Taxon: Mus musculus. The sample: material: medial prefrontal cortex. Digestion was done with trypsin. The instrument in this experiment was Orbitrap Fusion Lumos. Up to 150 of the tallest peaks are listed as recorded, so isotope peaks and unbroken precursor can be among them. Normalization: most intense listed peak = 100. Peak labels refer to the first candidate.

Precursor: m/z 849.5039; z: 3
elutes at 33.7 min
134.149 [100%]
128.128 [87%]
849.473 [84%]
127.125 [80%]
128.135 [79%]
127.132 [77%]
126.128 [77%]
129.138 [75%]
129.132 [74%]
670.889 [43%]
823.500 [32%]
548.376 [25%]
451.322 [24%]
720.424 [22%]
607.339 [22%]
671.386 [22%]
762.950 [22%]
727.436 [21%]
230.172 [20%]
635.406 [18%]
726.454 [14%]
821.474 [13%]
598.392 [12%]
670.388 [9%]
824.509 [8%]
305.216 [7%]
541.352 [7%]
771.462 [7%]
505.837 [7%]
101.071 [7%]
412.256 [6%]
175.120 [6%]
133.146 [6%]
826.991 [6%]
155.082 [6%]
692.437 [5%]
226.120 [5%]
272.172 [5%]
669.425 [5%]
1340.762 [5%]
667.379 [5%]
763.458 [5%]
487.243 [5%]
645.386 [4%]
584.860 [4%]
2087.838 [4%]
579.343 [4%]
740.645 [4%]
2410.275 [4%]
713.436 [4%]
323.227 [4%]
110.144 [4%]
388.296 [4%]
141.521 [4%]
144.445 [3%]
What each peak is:
y1 +K(tmtpro) 451.322
y2 +F 598.392
y3 +A 669.425
y4 +G 726.454
y5 +P 823.500
y5(2+) 412.256
b4(2+) 505.837
b5(2+) +A 541.352
b6(2+) +S 584.860
b8 +GD 1340.762
b8(2+) 670.889
b9(2+) +L 727.436
b10(2+) +A 762.950
b11(2+) +Q 826.991
PG internal 155.082
APG internal 226.120
Q immonium 101.071
whole tag 305.216
tag reporter 126.128
tag reporter 127.125
tag reporter 127.132
tag reporter 128.128
tag reporter 128.135
tag reporter 129.132
tag reporter 129.138
tag reporter 133.146
tag reporter 134.149
b8(2+) 13C 671.386
b10(2+) 13C 763.458
y5 13C 824.509
First choice: (tmtpro)-K(tmtpro)TTAASGDLAQAPGAFK(tmtpro) [99%]
Mods: a TMTpro tag on the N-terminus, a TMTpro tag on K1 and a TMTpro tag on K17; Explained intensity: 76%; Bond coverage: 12 of 16; Protein match: Microtubule-associated protein 2 (Map2, P20357); Location: 1510-1526; Organism: Mus musculus; Precursor neutral mass: 2545.490 Da